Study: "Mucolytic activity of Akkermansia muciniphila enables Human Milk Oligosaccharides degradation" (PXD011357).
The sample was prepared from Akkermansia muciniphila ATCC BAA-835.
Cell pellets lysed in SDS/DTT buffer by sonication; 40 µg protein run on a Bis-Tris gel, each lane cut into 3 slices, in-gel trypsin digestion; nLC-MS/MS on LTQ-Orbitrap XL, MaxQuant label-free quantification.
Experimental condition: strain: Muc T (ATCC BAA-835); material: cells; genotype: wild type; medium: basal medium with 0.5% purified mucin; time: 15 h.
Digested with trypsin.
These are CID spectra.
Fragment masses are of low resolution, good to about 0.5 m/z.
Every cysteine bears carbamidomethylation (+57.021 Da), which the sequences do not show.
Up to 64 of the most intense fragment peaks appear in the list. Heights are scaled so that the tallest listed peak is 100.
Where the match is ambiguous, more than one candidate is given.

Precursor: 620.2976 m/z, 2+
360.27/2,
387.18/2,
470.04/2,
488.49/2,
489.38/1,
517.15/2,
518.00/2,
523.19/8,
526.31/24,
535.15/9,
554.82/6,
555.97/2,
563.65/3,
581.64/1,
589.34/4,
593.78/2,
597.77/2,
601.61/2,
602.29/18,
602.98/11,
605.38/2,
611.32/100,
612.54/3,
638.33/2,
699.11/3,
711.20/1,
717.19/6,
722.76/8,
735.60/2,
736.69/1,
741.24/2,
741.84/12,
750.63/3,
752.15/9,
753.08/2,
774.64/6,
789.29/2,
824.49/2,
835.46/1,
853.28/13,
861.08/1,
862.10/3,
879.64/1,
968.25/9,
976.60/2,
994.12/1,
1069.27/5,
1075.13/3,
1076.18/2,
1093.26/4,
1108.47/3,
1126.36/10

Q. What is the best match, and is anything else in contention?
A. IGTDTNDYNVK, secure, 99%

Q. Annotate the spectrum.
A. 523.19 is y4, 638.33 is y5, 752.15 is y6, 853.28 is y7, 968.25 is y8, 1069.27 is y9, 535.15 is y9(2+), 1126.36 is y10, 563.65 is y10(2+), 602.29 is b6, 717.19 is b7, 1093.26 is b10, 526.31 is y9-18(2+), 1108.47 is y10-18, 470.04 is b5-18, 699.11 is b7-18, 862.10 is b8-18, 611.32 is prec-18(2+), 753.08 is y6 isotope

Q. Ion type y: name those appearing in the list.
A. y4, y5, y6, y7, y8, y9 and y10.

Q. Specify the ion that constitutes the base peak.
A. m/z 611.32 = prec-18(2+); the whole peptide after loss of water.

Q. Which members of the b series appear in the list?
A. b6, b7 and b10.